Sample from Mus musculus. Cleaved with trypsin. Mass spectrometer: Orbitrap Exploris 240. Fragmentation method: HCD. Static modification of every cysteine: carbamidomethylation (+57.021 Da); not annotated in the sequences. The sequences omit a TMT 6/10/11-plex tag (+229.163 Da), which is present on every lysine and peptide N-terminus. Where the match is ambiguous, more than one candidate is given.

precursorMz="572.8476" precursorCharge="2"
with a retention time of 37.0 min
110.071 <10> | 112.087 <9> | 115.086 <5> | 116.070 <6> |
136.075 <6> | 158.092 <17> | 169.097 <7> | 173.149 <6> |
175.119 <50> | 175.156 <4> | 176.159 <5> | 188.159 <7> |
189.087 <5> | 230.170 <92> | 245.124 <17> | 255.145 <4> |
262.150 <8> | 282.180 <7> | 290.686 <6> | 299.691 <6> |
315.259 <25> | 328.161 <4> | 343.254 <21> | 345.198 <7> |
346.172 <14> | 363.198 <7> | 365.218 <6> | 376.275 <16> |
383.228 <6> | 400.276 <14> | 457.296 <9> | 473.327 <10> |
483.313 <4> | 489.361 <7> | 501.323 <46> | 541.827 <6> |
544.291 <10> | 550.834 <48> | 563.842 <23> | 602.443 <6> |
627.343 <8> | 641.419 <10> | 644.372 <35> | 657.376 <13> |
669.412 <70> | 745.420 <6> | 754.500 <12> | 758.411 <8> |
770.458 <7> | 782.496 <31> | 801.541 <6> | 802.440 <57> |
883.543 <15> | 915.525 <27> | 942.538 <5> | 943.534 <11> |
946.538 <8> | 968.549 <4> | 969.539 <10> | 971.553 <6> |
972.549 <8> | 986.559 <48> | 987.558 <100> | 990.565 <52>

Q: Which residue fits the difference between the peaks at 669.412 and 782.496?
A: Difference 113.084, in line with leucine or isoleucine (L/I) (residue mass 113.084).

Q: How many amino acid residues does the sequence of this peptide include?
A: Its length is 9 residues.

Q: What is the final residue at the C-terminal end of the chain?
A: Arginine, symbol R.

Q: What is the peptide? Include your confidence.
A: LGTPALTSR (prob. 0.99)

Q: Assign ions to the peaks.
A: 112.087: R-NH3 immonium; 158.092: y1-NH3; 169.097: int. PA; 175.119: y1; 189.087: int. TS; 230.170: whole tag; 245.124: y2-NH3; 262.150: y2; 282.180: int. PAL; 315.259: a1; 343.254: b1; 346.172: y3-NH3; 363.198: y3; 383.228: int. TPAL; 400.276: b2; 473.327: a3; 483.313: b3-H2O; 501.323: b3; 563.842: precursor-H2O++; 627.343: y6-NH3; 641.419: a5; 644.372: y6; 669.412: b5; 745.420: y7; 754.500: a6; 782.496: b6; 802.440: y8; 883.543: b7

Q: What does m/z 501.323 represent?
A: m/z 501.323, ion b3, the first 3 residues (LGT), charge 1+.

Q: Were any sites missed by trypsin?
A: None.

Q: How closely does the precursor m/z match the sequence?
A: The theoretical m/z is 572.8480, which gives an error of -0.7 ppm.

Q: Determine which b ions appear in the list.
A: b1, b2, b3, b5, b6 and b7.